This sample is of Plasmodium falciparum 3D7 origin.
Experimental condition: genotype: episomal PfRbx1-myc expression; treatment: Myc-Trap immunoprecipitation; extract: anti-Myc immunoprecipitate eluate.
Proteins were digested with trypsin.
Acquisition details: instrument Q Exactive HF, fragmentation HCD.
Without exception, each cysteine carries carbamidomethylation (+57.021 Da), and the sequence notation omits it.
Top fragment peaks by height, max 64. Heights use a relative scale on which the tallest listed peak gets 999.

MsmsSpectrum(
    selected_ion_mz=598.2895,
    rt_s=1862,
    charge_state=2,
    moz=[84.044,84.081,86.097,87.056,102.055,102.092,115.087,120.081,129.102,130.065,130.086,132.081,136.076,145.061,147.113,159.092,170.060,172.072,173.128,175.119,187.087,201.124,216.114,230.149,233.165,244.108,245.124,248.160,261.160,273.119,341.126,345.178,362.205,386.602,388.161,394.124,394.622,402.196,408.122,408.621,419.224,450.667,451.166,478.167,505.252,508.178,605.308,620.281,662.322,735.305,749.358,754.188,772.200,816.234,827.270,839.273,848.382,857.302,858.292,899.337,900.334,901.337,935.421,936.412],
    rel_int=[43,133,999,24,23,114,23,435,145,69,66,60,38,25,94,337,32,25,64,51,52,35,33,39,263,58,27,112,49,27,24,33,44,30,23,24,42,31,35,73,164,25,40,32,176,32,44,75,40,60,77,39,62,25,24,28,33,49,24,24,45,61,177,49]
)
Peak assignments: 86.097 is imm(L/I), 120.081 is imm(F), 159.092 is imm(W), 173.128 is int. IS-CO, 175.119 is y1, 201.124 is int. IS, 216.114 is int. GW-CO, 233.165 is a2, 244.108 is int. GW, 245.124 is y2-NH3, 261.160 is b2, 505.252 is y4, 620.281 is y5, 735.305 is y6, 848.382 is y7, 935.421 is y8
Suggested sequence: FISLDDGWSR
Est. probability: 0.99
Mods: none; Calculated monoisotopic mass: 1194.5669 Da; Matched intensity: 55%; Cleavages seen: 6 of 9; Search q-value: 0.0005; From protein: Phosphoethanolamine N-methyltransferase (PMT, Q8IDQ9); Species: Plasmodium falciparum; Precursor neutral mass: 1194.564 Da